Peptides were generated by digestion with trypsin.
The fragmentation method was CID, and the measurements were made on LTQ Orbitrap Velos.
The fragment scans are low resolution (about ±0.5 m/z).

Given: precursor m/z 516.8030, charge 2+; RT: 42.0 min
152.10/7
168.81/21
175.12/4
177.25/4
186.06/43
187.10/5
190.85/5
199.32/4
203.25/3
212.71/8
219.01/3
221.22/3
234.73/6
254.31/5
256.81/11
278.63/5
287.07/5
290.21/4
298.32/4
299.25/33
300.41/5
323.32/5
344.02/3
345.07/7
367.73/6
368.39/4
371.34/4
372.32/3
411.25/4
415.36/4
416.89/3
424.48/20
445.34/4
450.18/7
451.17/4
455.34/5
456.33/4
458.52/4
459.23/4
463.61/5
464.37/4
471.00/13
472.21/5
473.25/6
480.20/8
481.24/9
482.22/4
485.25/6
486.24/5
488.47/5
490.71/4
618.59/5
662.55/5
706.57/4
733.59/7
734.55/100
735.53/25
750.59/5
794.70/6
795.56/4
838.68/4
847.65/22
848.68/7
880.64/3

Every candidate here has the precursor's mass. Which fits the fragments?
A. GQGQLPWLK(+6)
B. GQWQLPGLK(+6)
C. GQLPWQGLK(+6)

(C)

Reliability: probable, 90%
Identified fragments:
- b(2), 186.06
- b(3), 299.25
- y(3), 323.32
- y(7)^2, 424.48
- y(6), 734.55
- y(6) 13C, 735.53
- y(7), 847.65
- y(7) 13C, 848.68
- b(8), 880.64